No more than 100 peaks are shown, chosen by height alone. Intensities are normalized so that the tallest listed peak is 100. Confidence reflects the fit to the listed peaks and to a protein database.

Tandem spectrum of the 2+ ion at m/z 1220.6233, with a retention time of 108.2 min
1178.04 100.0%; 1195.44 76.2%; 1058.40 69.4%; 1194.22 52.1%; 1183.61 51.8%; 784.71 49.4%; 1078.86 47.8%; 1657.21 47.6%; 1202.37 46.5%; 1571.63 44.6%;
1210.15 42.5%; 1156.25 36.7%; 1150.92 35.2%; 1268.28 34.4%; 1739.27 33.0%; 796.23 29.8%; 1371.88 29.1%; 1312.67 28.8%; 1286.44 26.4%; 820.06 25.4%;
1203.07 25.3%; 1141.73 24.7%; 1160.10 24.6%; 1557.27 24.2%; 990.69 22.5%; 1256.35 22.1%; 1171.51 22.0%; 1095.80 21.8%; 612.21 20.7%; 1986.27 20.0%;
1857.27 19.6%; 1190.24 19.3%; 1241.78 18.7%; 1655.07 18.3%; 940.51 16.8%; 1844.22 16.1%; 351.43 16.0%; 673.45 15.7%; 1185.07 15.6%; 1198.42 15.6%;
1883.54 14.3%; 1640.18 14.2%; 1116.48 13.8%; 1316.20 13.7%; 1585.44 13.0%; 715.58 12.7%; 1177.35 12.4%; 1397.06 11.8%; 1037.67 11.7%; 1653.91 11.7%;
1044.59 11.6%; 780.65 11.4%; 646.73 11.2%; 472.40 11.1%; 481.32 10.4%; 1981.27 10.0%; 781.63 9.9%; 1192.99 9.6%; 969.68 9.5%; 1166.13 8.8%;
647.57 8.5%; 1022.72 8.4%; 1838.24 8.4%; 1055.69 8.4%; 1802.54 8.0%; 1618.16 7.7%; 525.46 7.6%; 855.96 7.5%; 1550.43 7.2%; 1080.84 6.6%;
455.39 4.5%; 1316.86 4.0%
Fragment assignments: y(7)+ = 784.71; y(8)+ +A = 855.96; y(10)+ +SL = 1055.69; y(12)+ +TC[+57.0215] = 1316.86; y(18)+ = 1857.27; y(19)+ +E = 1986.27; b(4)+ = 455.39; b(16)+ = 1657.21; b(19)+ +PNI = 1981.27
Peptide: [+57.0215]-ALNVEPDGTGLTC[+57.0215]SLAPNILSQL - low, 40% / other - low, 60%

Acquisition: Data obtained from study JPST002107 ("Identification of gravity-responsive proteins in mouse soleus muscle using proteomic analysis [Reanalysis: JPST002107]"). Sample source (organism): Mus musculus. Recorded for this sample: strain: C57BL/6J; material: soleus muscle; treatment: hypergravity. Proteins were subjected to digestion with trypsin. Tandem mass spectra were obtained on LTQ Orbitrap Elite. MS2 resolution: low (0.5 m/z tolerance).